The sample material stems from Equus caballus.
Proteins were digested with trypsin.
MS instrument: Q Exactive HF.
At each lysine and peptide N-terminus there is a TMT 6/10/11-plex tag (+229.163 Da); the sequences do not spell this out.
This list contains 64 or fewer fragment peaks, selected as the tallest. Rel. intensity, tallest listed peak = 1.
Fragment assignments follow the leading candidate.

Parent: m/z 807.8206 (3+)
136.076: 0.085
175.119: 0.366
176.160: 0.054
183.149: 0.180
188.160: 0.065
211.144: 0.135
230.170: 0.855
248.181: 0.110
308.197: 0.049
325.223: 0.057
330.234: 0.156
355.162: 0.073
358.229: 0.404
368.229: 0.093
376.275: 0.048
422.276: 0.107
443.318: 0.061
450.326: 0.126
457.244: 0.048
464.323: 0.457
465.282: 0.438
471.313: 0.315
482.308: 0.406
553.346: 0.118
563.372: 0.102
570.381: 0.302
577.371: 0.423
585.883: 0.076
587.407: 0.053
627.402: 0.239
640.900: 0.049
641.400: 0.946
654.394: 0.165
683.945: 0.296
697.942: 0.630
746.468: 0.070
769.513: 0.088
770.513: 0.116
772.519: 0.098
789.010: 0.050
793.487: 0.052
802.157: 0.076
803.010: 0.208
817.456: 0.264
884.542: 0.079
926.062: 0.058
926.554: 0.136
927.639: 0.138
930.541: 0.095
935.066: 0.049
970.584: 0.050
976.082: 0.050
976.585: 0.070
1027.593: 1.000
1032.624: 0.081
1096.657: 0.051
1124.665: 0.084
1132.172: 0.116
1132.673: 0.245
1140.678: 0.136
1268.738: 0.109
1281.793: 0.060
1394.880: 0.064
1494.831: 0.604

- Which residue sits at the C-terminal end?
  The residue is arginine (R).

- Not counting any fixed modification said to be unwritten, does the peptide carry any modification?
  None.

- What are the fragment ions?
  y9+ at 1027.593; b7++ at 641.400; tag ion at 230.170; b8++ at 697.942; y13+ at 1494.831; b4++ at 464.323; y4-NH3+ at 465.282; b6++ at 577.371; y4+ at 482.308; b1+ at 358.229; y1+ at 175.119; b2+ at 471.313; b3+ at 570.381; y7+ at 817.456; b10++ at 803.010; int. LP-CO at 183.149; y6+ at 654.394; a1+ at 330.234; b4+ at 927.639; y14++ at 926.554; y10+ at 1140.678; int. LP at 211.144; y5+ at 553.346; y11+ at 1268.738; y8+ at 930.541; y3-NH3+ at 368.229; immonium Y at 136.076; y16++ at 1032.624; b11++ at 884.542; precursor-NH3+++ at 802.157; int. PEQ at 355.162; b9++ at 746.468; y15++ M+1 at 976.585; b8+ at 1394.880; a2+ at 443.318; b7+ at 1281.793; b12-H2O++ at 926.062; b13++ at 970.584; y15++ at 976.082; int. PPL at 308.197; b12++ at 935.066

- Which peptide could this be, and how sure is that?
  #1 QLVKPEQLPIYTAPPLR (prob. 99%)

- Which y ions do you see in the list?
  y1, y4, y5, y6, y7, y8, y9, y10, y11, y13, y14, y15 and y16.

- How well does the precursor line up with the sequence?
  The expected m/z is 807.8260, making the error -6.7 ppm.